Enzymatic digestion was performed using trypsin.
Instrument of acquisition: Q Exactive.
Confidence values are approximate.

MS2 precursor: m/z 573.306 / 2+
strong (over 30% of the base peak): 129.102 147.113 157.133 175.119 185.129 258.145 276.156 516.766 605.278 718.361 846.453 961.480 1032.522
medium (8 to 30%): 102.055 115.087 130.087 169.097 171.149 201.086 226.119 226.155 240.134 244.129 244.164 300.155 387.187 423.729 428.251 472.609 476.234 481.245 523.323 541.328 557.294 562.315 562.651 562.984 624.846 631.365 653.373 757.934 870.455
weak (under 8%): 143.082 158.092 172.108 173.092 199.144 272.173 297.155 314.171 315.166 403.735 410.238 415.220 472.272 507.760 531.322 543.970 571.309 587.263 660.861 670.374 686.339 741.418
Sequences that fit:
1) LADKLEAEEK: 0.99
Chemical formula: C49H84N12O19
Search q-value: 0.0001
Neutral mass: 1144.597 Da
Identified fragments: 102.055 = imm. E, 129.102 = y_1-H2O, 130.087 = y_1-NH3, 147.113 = y_1, 157.133 = a_2, 173.092 = int. EA-CO, 185.129 = b_2, 201.086 = int. EA, 244.129 = int. DK, 258.145 = y_2-H2O, 276.156 = y_2, 300.155 = b_3, 314.171 = int. LEA, 315.166 = int. ADK, 387.187 = y_3-H2O, 410.238 = b_4-H2O, 415.220 = y_7-NH3^2, 423.729 = y_7^2, 428.251 = b_4, 476.234 = y_4, 481.245 = y_8^2, 507.760 = y_9-H2O^2, 516.766 = y_9^2, 523.323 = b_5-H2O, 541.328 = b_5, 587.263 = y_5-H2O, 605.278 = y_5, 670.374 = b_6, 718.361 = y_6, 741.418 = b_7, 846.453 = y_7, 870.455 = b_8, 961.480 = y_8, 1032.522 = y_9